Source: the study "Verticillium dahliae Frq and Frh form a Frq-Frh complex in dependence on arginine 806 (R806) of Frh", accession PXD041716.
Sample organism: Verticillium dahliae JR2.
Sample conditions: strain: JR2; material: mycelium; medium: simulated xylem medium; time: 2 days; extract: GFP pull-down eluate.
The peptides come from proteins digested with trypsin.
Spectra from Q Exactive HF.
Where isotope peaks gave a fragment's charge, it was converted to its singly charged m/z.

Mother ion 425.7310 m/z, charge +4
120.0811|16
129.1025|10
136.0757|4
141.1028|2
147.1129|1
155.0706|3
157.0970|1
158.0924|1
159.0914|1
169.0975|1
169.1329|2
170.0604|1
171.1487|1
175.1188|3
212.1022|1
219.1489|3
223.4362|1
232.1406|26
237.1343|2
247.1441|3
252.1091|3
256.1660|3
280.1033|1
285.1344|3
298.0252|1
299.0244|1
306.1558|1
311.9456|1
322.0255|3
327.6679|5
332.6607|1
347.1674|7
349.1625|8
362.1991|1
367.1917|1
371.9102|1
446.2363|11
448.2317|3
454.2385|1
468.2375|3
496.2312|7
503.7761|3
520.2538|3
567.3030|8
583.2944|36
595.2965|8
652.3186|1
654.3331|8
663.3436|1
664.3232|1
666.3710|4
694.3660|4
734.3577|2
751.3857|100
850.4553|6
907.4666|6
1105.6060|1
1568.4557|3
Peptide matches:
#1 VPNHFVVGVPAHVDGR [99%]
PTMs: none
Calculated monoisotopic mass: 1698.8954 Da
Share of listed intensity explained: 90%
Bonds covered: 12 of 15
Protein match: FAD-dependent oxidoreductase 2 FAD-binding domain-containing protein (BJF96_g5700, A0AA44WHC1)
Position in protein: 257-272
Order not shown by the fragments: V1-H4
Fragment annotation:
120.0811|16 immonium F
129.1025|10 VG-CO internal
136.0757|4 unknown
141.1028|2 PA-CO internal
147.1129|1 unknown
155.0706|3 unknown
157.0970|1 VG internal
158.0924|1 y1-NH3
159.0914|1 unknown
169.0975|1 PA internal
169.1329|2 a2
170.0604|1 unknown
171.1487|1 unknown
175.1188|3 y1
212.1022|1 PN internal
219.1489|3 FV-CO internal
223.4362|1 unknown
232.1406|26 y2
237.1343|2 HV internal
247.1441|3 FV internal
252.1091|3 NH internal
256.1660|3 VVG internal
280.1033|1 unknown
285.1344|3 HF internal
298.0252|1 unknown
299.0244|1 unknown
306.1558|1 PAH internal
311.9456|1 unknown
322.0255|3 unknown
327.6679|5 y6++
332.6607|1 unknown
347.1674|7 y3
349.1625|8 PNH internal
362.1991|1 unknown
367.1917|1 y7-H2O++
371.9102|1 unknown
446.2363|11 y4
448.2317|3 b4
454.2385|1 y9++
468.2375|3 unknown
496.2312|7 PNHF internal
503.7761|3 y10++
520.2538|3 PAHVD internal
567.3030|8 prec+++
583.2944|36 y5
595.2965|8 b5
652.3186|1 unknown
654.3331|8 y6
663.3436|1 unknown
664.3232|1 unknown
666.3710|4 a6
694.3660|4 b6
734.3577|2 y7-NH3
751.3857|100 y7
850.4553|6 b8
907.4666|6 y9
1105.6060|1 y11
1568.4557|3 unknown